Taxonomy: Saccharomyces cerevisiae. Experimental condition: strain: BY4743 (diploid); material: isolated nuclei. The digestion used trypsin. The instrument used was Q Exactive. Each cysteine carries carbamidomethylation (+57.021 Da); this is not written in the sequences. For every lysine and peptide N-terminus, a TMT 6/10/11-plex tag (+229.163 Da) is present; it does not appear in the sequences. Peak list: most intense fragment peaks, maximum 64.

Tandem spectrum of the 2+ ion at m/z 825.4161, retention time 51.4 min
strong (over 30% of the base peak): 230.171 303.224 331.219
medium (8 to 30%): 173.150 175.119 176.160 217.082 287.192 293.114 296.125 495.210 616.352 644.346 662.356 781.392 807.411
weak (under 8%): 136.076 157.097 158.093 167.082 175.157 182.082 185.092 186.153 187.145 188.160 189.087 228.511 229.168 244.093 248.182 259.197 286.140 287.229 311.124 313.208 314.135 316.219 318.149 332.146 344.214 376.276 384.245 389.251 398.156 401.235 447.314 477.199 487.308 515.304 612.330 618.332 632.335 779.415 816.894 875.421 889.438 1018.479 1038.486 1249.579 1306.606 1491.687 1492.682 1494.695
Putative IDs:
1) NGPNYNENETIR, probability 85%
Modified residues: only the fixed ones
Elemental formula: C66[13C]4H109N20[15N]O25
Theoretical neutral mass: 1648.8008 Da
Error: +10.2 ppm
Bond coverage: 8 of 11
Taxon: Saccharomyces cerevisiae
Precursor neutral mass: 1648.818 Da
Annotation:
175.119 → y1+
389.251 → y3+
632.335 → y5+
875.421 → y7+
1038.486 → y8+
1249.579 → y10+
1306.606 → y11+
344.214 → b1+
401.235 → b2+
612.330 → b4+
889.438 → b6+
1018.479 → b7+
158.093 → y1-NH3+
316.219 → a1+
816.894 → precursor-NH3++
136.076 → imm. Y
230.171 → whole tag